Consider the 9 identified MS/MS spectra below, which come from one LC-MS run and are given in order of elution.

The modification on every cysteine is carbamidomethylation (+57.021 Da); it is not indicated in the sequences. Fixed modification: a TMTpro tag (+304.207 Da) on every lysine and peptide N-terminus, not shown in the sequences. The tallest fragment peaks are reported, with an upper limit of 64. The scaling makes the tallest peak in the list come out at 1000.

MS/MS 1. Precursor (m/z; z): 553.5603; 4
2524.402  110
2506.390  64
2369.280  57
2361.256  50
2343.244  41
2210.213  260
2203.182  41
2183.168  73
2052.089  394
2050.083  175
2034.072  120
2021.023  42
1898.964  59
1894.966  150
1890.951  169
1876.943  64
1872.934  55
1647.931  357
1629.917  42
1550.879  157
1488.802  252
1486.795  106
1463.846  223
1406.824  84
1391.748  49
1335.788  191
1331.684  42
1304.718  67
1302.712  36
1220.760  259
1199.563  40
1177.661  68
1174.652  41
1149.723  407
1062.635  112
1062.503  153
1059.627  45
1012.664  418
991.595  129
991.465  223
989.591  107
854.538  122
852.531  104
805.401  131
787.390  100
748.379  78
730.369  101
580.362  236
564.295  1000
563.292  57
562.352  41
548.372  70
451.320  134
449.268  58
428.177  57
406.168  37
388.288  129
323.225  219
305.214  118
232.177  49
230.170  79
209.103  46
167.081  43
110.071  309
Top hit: GSDPSGADAHKEK (very high, 99%)
Measured neutral mass: 2210.212 Da
Ions assigned:
b3 564.295
y3 1012.664
y4 1149.723
y10 1647.931
imm(H) 110.071
y5 1220.760
y2 580.362
y8 1463.846
b8 991.465
y6 1335.788
y9 1550.879
b9 1062.503
y1 451.320
b6 805.401
whole tag 305.214
b5-H2O 730.369
b6-H2O 787.390
y7 1406.824
b5 748.379
b2 449.268
PSGAD internal 428.177
AH internal 209.103
y10-H2O 1629.917
y2-H2O 562.352
b10 1199.563

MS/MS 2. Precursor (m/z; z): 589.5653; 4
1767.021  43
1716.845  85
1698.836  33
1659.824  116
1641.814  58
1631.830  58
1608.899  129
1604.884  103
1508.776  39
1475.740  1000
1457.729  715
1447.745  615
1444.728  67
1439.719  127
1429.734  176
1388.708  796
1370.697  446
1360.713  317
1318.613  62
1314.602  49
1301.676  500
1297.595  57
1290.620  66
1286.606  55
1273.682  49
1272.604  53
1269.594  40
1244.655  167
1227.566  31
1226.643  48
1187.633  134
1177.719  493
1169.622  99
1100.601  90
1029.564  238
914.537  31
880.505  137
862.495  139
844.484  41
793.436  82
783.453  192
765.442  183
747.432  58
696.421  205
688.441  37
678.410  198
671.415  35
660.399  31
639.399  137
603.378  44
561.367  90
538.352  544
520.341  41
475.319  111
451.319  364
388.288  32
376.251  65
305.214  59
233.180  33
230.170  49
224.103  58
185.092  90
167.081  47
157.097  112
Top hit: VQRPEDASGGSSPSGTSK (very high, 99%)
Measured neutral mass: 2354.232 Da
Ions assigned:
b12 1475.740
b11 1388.708
b12-H2O 1457.729
a12 1447.745
y2 538.352
b10 1301.676
b11-H2O 1370.697
y1 451.319
a11 1360.713
b6 1029.564
y4 696.421
y4-H2O 678.410
y5 783.453
y5-H2O 765.442
b9 1244.655
y6-H2O 862.495
y3 639.399
y6 880.505
b8 1187.633
b14 1659.824
SP-CO internal 157.097
b8-H2O 1169.622
b7 1100.601
SP internal 185.092
b15 1716.845
whole tag 305.214
a14 1631.830
b14-H2O 1641.814
a10 1273.682
b9-H2O 1226.643
SP-H2O internal 167.081
y2-H2O 520.341
b3 688.441
b3-NH3 671.415
b15-H2O 1698.836
b5 914.537

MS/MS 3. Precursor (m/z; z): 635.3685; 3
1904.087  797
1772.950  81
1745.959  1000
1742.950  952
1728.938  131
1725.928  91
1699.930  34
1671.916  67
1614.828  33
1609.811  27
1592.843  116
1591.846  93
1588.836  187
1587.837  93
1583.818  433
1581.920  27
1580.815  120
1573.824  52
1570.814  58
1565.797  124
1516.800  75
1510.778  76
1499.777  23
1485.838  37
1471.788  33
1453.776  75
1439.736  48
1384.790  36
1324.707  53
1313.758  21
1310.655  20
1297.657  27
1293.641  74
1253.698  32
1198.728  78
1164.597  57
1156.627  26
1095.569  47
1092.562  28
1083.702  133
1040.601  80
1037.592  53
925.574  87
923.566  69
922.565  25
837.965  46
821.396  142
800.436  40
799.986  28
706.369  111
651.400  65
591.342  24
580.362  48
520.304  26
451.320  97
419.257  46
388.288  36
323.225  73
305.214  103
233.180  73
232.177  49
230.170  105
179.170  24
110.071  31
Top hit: NTADDKAEK (high, 90%)
Measured neutral mass: 1903.084 Da
Ions assigned:
p 1904.087
b5 821.396
y4 1083.702
b4 706.369
whole tag 305.214
y1 451.320
y5 1198.728
b8 1453.776
y3 651.400
y2 580.362
b1 419.257
y8 1485.838
y7 1384.790
b6 1253.698
b2 520.304
b3 591.342
y6 1313.758

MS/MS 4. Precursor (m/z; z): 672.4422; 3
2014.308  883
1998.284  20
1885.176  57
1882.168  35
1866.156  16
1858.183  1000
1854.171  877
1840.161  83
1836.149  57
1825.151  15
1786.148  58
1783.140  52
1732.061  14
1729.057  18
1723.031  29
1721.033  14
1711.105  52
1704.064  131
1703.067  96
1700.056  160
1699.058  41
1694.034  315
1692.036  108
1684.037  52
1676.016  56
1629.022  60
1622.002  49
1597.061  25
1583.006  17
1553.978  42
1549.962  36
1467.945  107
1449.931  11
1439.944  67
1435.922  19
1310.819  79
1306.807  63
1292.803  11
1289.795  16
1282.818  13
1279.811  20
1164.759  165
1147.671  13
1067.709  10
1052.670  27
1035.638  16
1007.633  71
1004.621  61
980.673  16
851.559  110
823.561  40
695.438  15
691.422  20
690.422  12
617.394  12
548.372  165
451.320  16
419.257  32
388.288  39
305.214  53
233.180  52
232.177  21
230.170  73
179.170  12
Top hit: KNSPKPK (high, 85%)
Measured neutral mass: 2014.305 Da
Ions assigned:
y2 548.372
y5 1164.759
b2 851.559
b5 1467.945
a5 1439.944
whole tag 305.214
a2 823.561
y1 451.320
b4 1035.638
y3 980.673
b5-H2O 1449.931

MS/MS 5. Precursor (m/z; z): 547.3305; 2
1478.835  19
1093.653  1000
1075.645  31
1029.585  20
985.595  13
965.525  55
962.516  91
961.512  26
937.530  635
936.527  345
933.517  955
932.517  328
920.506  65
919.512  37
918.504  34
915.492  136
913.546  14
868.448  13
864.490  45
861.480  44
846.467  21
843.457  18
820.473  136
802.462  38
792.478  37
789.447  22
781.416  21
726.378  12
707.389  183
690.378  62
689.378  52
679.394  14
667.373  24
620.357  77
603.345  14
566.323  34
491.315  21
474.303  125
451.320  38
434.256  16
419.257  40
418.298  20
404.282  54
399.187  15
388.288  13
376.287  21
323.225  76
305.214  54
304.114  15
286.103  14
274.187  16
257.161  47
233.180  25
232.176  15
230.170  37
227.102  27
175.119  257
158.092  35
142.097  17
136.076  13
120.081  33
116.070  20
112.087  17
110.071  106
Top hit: VSESLVR (very high, 99%)
Measured neutral mass: 1092.646 Da
Ions assigned:
p 1093.653
y1 175.119
b4 707.389
b5 820.473
y4 474.303
b3 620.357
y6 690.378
whole tag 305.214
b1 404.282
b4-H2O 689.378
y2-NH3 257.161
b5-H2O 802.462
a5 792.478
y1-NH3 158.092
b2 491.315
a1 376.287
imm(R-NH3) 112.087
y2 274.187
y5 603.345
a4 679.394

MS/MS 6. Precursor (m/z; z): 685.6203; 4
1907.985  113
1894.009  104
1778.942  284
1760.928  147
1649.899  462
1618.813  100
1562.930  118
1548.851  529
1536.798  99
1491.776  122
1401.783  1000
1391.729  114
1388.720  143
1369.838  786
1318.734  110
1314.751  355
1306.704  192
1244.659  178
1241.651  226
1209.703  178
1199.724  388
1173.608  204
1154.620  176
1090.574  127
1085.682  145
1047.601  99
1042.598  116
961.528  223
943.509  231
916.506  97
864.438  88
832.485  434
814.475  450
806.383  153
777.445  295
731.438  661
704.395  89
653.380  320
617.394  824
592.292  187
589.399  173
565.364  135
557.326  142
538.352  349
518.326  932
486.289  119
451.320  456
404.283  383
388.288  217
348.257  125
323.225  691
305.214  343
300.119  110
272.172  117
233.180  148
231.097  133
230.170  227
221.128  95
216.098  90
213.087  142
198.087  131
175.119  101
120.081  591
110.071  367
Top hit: VNVNTEETFSDNKDSK (very high, 99%)
Measured neutral mass: 2738.452 Da
Ions assigned:
y7 1401.783
b2 518.326
b3 617.394
b4 731.438
imm(F) 120.081
y8 1548.851
y9 1649.899
y1 451.320
b5-H2O 814.475
b5 832.485
y5 1199.724
b1 404.283
y6 1314.751
y2 538.352
whole tag 305.214
y3 653.380
y10 1778.942
b6-H2O 943.509
b6 961.528
b8-H2O 1173.608
a3 589.399
y10-H2O 1760.928
y4 1085.682
TE-H2O internal 213.087
TE internal 231.097
NT-H2O internal 198.087
b7 1090.574
y11 1907.985
NT internal 216.098

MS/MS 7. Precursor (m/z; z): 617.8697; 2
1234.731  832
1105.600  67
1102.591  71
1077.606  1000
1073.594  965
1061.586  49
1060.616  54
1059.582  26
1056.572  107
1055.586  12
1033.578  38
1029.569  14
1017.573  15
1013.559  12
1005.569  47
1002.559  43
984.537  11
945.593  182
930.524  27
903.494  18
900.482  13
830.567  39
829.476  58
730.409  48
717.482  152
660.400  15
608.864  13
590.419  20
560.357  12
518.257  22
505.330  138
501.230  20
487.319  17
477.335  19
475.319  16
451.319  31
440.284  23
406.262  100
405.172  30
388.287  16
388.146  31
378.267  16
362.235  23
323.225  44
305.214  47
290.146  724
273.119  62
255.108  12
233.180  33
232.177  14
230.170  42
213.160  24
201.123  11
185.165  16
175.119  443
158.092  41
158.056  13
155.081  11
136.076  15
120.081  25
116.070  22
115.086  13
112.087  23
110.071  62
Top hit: TVIVLDDR (very high, 99%)
Measured neutral mass: 1233.725 Da
Ions assigned:
p 1234.731
y2 290.146
y1 175.119
b6 945.593
b4 717.482
b2 505.330
b1 406.262
y2-NH3 273.119
y7 829.476
b7 1060.616
y6 730.409
whole tag 305.214
y1-NH3 158.092
b5 830.567
y3-NH3 388.146
y3 405.172
imm(R-NH3) 112.087
y4 518.257
y4-NH3 501.230
a3 590.419
a2 477.335
b2-H2O 487.319
a1 378.267
p-H2O 2+ 608.864

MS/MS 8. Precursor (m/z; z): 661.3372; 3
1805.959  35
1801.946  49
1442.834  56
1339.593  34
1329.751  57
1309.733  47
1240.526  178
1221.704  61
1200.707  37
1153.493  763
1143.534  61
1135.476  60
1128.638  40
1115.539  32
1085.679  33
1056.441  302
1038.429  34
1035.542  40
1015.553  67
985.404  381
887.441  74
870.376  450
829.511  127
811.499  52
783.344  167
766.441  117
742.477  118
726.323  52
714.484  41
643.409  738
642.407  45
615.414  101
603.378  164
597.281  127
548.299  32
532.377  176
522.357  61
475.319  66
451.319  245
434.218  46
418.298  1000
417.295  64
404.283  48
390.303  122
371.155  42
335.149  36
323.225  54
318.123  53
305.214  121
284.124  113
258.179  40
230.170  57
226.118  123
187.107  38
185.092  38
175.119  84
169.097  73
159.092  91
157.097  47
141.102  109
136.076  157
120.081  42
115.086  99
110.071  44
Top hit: LPQVSPADSGEYVCR (very high, 99%)
Measured neutral mass: 1980.990 Da
Ions assigned:
b1 418.298
y10 1153.493
b3 643.409
y7 870.376
y8 985.404
y9 1056.441
y11 1240.526
y6 783.344
imm(Y) 136.076
y4 597.281
b5 829.511
PQ internal 226.118
a1 390.303
whole tag 305.214
b4 742.477
PAD internal 284.124
PA-CO internal 141.102
a3 615.414
y1 175.119
PA internal 169.097
y10-H2O 1135.476
y2-NH3 318.123
y5 726.323
b5-H2O 811.499
SP-CO internal 157.097
y3 434.218
SPAD internal 371.155
a4 714.484
SP internal 185.092
VS internal 187.107
y2 335.149
y9-H2O 1038.429
y12 1339.593

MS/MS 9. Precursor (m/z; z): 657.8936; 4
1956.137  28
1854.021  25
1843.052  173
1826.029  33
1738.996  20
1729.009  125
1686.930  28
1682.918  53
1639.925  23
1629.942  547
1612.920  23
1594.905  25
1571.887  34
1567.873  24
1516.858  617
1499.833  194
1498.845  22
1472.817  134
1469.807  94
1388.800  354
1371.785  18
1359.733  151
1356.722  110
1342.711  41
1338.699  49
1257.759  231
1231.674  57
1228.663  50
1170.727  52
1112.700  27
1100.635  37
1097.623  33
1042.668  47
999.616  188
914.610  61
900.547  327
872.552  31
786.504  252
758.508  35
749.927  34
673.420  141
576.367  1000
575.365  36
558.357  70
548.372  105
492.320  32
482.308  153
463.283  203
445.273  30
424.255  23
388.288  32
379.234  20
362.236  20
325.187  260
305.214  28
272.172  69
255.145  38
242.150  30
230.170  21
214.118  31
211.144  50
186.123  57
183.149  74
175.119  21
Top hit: GTLPLNVIQMSQQKPLPR (very high, 99%)
Measured neutral mass: 2627.545 Da
Ions assigned:
b3 576.367
y10 1516.858
y11 1629.942
y9 1388.800
b6 900.547
PLN internal 325.187
b5 786.504
y8 1257.759
b2 463.283
y10-NH3 1499.833
b7 999.616
y13 1843.052
y4 482.308
b4 673.420
y12 1729.009
a3 548.372
LP-CO internal 183.149
b3-H2O 558.357
y2 272.172
y5 914.610
NV-CO internal 186.123
y7 1170.727
LP internal 211.144
y6 1042.668
y2-NH3 255.145
a5 758.508
y10-H2O 2+ 749.927
y13-NH3 1826.029
NV internal 214.118
a6 872.552
b2-H2O 445.273
IQ internal 242.150
whole tag 305.214
y14 1956.137
b8 1112.700
y11-NH3 1612.920
PLNV internal 424.255
y10-H2O 1498.845
y1 175.119
b1 362.236

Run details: Species of origin: Rattus norvegicus. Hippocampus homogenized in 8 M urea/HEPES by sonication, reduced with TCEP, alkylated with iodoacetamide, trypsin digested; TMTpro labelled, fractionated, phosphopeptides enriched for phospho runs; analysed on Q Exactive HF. The sample: material: hippocampus; time: aged (70 weeks old at start); tmt mix: ethanol gavage and water gavage rats; fraction: 23. Digestion protease: trypsin. Instrument: Q Exactive HF.